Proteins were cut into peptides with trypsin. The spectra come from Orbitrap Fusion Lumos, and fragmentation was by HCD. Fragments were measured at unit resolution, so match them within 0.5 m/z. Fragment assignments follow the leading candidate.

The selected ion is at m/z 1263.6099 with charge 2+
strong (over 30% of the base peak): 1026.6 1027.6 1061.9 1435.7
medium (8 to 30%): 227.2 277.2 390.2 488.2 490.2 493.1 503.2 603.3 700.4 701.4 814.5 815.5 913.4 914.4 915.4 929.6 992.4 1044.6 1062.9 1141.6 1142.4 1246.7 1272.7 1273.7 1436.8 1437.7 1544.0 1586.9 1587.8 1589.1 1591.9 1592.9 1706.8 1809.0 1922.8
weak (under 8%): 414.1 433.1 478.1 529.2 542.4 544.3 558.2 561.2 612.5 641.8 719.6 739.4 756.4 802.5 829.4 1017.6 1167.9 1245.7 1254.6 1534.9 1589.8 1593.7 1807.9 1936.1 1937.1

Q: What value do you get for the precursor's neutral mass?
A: It comes to 2525.205 Da, via (m/z − 1.00728) × 2.

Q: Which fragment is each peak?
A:
| m/z | ion |
|---|---|
| 227.2 | b2 |
| 390.2 | b3 |
| 488.2 | y4 |
| 503.2 | b4 |
| 603.3 | y5 |
| 700.4 | y6 |
| 719.6 | b6 |
| 802.5 | b7-H2O |
| 814.5 | y7 |
| 815.5 | y7 M+1 |
| 929.6 | y8 |
| 992.4 | b9 |
| 1026.6 | y9 |
| 1027.6 | y9 M+1 |
| 1141.6 | y10 |
| 1142.4 | y10 M+1 |
| 1272.7 | y11 |
| 1273.7 | y11 M+1 |
| 1435.7 | y12 |
| 1436.8 | y12 M+1 |
| 1534.9 | y13 |
| 1591.9 | y14 |
| 1592.9 | y14 M+1 |
| 1706.8 | y15 |
| 1807.9 | y16 |
| 1809.0 | b16-H2O |
| 1922.8 | y17 |

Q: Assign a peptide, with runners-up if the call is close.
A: LIYLTDTDGVYMDPDNPDSIIR
Estimated probability: 0.99
Also possible: none in contention

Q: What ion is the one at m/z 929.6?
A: That peak, m/z 929.6, is y8: the last 8 residues (DNPDSIIR), charge 1+.